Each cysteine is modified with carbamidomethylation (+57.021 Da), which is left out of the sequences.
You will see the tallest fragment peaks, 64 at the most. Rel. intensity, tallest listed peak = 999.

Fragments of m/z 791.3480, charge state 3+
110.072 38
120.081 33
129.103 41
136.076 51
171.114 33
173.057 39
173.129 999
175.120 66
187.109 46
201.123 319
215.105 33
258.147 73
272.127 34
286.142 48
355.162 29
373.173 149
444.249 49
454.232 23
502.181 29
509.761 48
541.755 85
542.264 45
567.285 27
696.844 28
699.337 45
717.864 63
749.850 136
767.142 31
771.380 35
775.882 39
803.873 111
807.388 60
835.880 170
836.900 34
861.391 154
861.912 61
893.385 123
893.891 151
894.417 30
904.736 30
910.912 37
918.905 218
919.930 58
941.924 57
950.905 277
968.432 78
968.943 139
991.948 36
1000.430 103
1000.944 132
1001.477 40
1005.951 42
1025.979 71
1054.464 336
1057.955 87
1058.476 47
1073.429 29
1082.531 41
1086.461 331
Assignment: SLGDVDDGDTVTDFM(+15.99)AQERER, 99%
Elemental formula: C95H150N28O41S; Monoisotopic mass: 2371.0234 Da; Precursor error: -0.5 ppm; Intensity explained: 75%; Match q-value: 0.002; Species: Homo sapiens; Measured neutral mass: 2371.022 Da
Identified fragments:
ion	m/z
F immonium	120.081
internal LG	171.114
internal GD	173.057
a2	173.129
y1	175.120
internal DV-28	187.109
b2	201.123
internal DV	215.105
b3	258.147
internal GDV	272.127
internal LGD	286.142
b4-18	355.162
b4	373.173
b5-18	454.232
y8-64^2	509.761
y8^2	541.755
y11^2	699.337
y12^2	749.850
y6-17	771.380
y14-64^2	803.873
y14^2	835.880
y15-64^2	861.391
y15^2	893.385
y15^2 iso1	893.891
y16-64^2	918.905
y16^2	950.905
y17^2	1000.430
y19-64^2	1054.464
y18^2	1057.955
y19^2	1086.461

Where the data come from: The analysed material came from Homo sapiens. Sample details: strain: HEK293T; material: cells, anti-FLAG immunoprecipitate (DVL3 gel band); genotype: FLAG-DVL3 overexpression; treatment: Aurora A co-expression; extract: TiO2 phosphopeptide enrichment. Proteins were proteolysed with trypsin. Spectra were acquired by HCD fragmentation; the instrument was LTQ Orbitrap Elite.